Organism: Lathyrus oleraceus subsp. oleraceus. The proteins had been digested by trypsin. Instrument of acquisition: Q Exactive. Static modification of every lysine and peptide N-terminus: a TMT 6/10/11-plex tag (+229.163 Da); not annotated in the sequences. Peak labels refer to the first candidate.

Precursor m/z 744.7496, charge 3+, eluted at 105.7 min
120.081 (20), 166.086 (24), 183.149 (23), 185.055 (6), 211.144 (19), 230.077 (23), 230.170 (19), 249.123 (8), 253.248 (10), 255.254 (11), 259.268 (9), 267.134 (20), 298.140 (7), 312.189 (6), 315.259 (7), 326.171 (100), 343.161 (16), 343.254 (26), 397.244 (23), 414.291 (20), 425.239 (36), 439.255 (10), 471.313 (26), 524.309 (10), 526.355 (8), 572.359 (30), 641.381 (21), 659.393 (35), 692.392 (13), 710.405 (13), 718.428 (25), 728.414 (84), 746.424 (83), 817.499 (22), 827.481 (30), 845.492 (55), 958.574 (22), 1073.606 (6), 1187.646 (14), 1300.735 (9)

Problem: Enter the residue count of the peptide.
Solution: Peptide length = 20 residues.

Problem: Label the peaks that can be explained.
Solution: 166.086 is y1; 267.134 is y2; 343.254 is b1; 414.291 is b2; 471.313 is b3; 572.359 is b4; 659.393 is b5; 746.424 is b6; 845.492 is b7; 958.574 is b8; 1187.646 is b10; 1300.735 is b11; 249.123 is y2-H2O; 641.381 is b5-H2O; 728.414 is b6-H2O; 827.481 is b7-H2O; 315.259 is a1; 718.428 is a6; 817.499 is a7; 183.149 is internal-LP-CO; 211.144 is internal-LP; 230.077 is internal-ND; 326.171 is internal-DLP; 343.161 is internal-IND; 425.239 is internal-PLDV; 439.255 is internal-DLPL; 524.309 is internal-PLDVV; 120.081 is Imm-F; 230.170 is cleaved tag

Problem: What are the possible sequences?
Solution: LAGTSSVINDLPLDVVAATF
Confidence: high, 99%

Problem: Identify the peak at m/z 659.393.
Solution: The m/z 659.393 peak is b5, meaning the first 5 residues (LAGTS), charge 1+.